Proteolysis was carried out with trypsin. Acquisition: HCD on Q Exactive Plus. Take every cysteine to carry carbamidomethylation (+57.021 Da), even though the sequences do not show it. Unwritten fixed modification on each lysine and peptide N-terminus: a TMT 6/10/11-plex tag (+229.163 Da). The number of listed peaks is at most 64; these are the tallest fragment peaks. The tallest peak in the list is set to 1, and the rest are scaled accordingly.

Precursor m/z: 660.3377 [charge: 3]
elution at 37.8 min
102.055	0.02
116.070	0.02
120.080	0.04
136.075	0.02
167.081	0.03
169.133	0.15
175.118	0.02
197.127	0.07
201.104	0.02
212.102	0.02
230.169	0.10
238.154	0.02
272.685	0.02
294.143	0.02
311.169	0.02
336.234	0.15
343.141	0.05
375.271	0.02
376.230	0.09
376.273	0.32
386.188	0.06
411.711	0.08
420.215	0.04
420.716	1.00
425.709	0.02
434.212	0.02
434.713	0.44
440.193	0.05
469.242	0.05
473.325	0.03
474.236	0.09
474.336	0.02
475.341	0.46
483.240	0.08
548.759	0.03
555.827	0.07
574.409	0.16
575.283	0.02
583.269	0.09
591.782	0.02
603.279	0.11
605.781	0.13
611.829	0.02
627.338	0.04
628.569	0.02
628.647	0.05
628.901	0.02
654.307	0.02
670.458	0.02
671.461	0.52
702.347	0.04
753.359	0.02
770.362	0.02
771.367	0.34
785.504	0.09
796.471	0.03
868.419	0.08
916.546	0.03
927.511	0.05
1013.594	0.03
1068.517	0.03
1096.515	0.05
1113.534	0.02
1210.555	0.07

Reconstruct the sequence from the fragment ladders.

Precursor: m/z 660.3377; charge: 3+; neutral mass: 1977.991 Da.

Take water plus a proton (19.018) as the start and read the y series from the C-terminus:
y1 376.273: +357.255 = K(+229.16)
y2 475.341: +99.068 = V
y3 574.409: +99.068 = V
y4 671.461: +97.052 = P
y5 785.504: +114.043 = N
y6 916.546: +131.042 = M
y7 1013.594: +97.048 = P
Gap between the last y ion and the whole peptide (MH+): 965.40 = an unassigned stretch

b series | from N-terminus | start H+ (1.007):
b2 474.236: +473.229 = perhaps D + E, after taking off the terminal +229.16 (order unknown)
b3 603.279: +129.043 = E
b4 702.347: +99.068 = V

Joining the ladders at b 702.347 and y 1013.594: 264.06 = an unassigned stretch

So far the sequence reads {473.229}EV{264.06}PMNPVVK, with masses in place of the unread parts.

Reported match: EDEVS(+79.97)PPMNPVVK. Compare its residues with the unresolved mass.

(+229.16)-ED accounts for the 473.229 gap (calc. 473.232).
S(+79.97)P accounts for the 264.06 gap (calc. 264.051).
Total: 1977.989 Da calculated, 1977.991 Da from the precursor.

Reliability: near certain, 99%
Peak identities:
* 102.055 = imm(E)
* 169.133 = internal PV-28
* 197.127 = internal PV
* 212.102 = internal NP
* 230.169 = whole tag
* 311.169 = internal NPV
* 336.234 = y4^2
* 343.141 = internal PMN
* 376.273 = y1
* 440.193 = internal PPMN
* 474.236 = b2
* 475.341 = y2
* 555.827 = y8^2
* 574.409 = y3
* 575.283 = a3
* 603.279 = b3
* 671.461 = y4
* 702.347 = b4
* 771.367 = b5-98
* 785.504 = y5
* 868.419 = b6-98
* 916.546 = y6
* 1013.594 = y7
* 1096.515 = b8-98
* 1210.555 = b9-98